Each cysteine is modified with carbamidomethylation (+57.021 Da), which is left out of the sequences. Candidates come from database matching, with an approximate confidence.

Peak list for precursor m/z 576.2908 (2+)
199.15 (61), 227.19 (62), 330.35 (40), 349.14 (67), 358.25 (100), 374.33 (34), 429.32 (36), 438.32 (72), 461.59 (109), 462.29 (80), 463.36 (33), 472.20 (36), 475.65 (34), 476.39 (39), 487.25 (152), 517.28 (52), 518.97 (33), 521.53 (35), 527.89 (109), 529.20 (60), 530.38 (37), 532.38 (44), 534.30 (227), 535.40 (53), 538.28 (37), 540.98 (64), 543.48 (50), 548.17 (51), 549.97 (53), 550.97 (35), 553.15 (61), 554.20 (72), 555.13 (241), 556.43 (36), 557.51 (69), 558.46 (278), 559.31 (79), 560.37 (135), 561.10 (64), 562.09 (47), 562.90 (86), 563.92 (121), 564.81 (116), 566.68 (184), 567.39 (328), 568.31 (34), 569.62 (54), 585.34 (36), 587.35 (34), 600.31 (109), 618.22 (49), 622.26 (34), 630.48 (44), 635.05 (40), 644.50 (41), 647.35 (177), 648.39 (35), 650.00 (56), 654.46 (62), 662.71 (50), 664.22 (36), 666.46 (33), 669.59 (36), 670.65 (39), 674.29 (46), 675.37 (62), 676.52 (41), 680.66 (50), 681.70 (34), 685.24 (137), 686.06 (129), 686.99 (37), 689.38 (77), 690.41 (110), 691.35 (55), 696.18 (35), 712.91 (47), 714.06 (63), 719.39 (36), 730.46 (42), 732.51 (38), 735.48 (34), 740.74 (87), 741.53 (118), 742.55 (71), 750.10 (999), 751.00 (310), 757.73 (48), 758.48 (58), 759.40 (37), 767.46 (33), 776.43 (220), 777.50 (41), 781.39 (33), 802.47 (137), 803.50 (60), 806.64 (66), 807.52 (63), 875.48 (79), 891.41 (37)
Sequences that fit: {"EFVELCLNK": "99%"}
Modified residues: only the fixed ones; Molecular formula: C51H82N12O16S; Calculated monoisotopic mass: 1150.5692 Da; Mass error: -1.9 ppm; Bonds covered: 6 of 8; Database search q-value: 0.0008; Precursor neutral mass: 1150.567 Da
Peak identities:
ion	m/z
y3	374.33
y4	534.30
y5	647.35
y6	776.43
y7	875.48
b7	891.41
b3-H2O	358.25
b4-H2O	487.25
b5-H2O	600.31
precursor-H2O 2+	567.39
y4 M+1	535.40
y5 M+1	648.39
y6 M+1	777.50

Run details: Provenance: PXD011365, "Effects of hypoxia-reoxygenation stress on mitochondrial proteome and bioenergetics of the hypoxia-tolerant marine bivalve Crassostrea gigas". Species sampled: Magallana gigas. Sample conditions: material: gill mitochondria; extract: phosphoprotein-enriched mitochondrial proteins. The proteins underwent trypsin digestion. MS2 resolution: low (0.5 m/z tolerance).